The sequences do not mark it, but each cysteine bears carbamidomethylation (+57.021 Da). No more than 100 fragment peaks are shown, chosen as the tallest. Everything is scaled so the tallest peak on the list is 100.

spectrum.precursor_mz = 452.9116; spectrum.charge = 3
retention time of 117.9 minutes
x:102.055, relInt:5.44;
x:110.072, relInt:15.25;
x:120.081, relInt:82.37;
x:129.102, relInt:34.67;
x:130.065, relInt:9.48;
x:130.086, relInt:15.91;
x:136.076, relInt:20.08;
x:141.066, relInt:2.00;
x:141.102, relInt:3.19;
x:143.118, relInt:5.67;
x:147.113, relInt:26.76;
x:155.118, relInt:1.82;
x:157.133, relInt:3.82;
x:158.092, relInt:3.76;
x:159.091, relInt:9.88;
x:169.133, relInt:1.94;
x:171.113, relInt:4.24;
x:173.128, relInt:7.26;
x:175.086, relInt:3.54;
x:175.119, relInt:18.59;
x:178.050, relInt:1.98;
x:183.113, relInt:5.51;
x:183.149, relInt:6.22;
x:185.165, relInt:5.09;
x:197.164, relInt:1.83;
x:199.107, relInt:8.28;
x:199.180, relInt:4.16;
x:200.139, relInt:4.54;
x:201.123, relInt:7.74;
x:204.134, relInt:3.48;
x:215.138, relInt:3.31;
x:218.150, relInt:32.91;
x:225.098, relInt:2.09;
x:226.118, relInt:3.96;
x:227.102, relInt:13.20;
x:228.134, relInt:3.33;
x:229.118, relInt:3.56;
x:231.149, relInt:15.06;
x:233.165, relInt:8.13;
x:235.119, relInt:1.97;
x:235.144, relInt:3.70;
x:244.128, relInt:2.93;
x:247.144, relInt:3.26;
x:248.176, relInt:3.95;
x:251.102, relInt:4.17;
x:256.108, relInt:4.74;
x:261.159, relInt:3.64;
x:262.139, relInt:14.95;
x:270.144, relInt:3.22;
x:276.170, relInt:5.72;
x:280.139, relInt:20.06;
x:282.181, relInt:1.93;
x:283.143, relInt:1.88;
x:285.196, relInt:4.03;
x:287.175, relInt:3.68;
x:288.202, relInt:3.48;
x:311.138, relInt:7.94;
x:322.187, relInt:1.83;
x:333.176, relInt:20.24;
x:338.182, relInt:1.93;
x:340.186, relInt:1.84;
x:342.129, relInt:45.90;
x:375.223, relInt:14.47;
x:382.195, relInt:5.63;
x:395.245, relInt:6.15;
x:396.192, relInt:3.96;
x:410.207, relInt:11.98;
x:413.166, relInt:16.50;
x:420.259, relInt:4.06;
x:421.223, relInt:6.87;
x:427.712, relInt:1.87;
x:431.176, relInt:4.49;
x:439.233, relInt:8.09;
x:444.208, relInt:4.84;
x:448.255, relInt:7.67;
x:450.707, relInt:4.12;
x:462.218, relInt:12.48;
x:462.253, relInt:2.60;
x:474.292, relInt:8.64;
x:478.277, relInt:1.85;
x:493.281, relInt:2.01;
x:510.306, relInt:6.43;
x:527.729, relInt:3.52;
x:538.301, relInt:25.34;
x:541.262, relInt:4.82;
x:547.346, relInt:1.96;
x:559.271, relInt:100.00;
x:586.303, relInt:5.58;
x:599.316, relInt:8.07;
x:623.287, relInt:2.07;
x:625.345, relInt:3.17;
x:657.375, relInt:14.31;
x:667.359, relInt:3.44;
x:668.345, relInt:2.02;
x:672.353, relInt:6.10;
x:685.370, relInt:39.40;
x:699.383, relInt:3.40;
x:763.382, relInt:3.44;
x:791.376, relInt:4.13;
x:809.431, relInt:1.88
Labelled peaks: y1 +K 147.113, y2 +A 218.150, y3 +D 333.176, y4 +E 462.218, y5 +P 559.271, y5^2 280.139, y6 +L 672.353, b2 +KF 276.170, b3 +Y 439.233, b4 +V 538.301, b5 +F 685.370, b7^2 +LP 448.255, y1-H2O 129.102, y1-NH3 130.086, y2-H2O 200.139, y2-NH3 201.123, y4-H2O 444.208, y5-H2O 541.262, b3-H2O 421.223, b5-H2O 667.359, b5-NH3 668.345, a2 248.176, a4 510.306, a5 657.375, internal PE-CO 199.107, internal PE 227.102, internal FL-CO 233.165, internal VF 247.144, internal FL 261.159, internal FY-CO 283.143, internal FY 311.138, internal LPE 340.186, internal PED 342.129, internal FYV 410.207, internal PEDA 413.166, immonium E 102.055, immonium F 120.081, immonium Y 136.076
Peptide call: KFYVFLPEDAK - 99%
Molecular formula: C67H97N13O17
Calculated mass: 1355.7125 Da
Precursor mass error: +0.3 ppm
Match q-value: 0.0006
Residues whose order the peaks leave open: K1-F2

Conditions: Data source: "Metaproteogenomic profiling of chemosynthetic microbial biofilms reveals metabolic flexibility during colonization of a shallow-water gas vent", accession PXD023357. Sample details: organism: microbial mat metagenome (Epsilon- and Gammaproteobacteria); material: filamentous microbial biofilm; setting: shallow-water marine gas vent, about 3 m depth; extract: total protein, Laemmli buffer and urea, in-gel trypsin digest; method: label-free nanoLC-MS/MS, C18, Q Exactive HF, data-dependent acquisition. Protein cleavage by trypsin.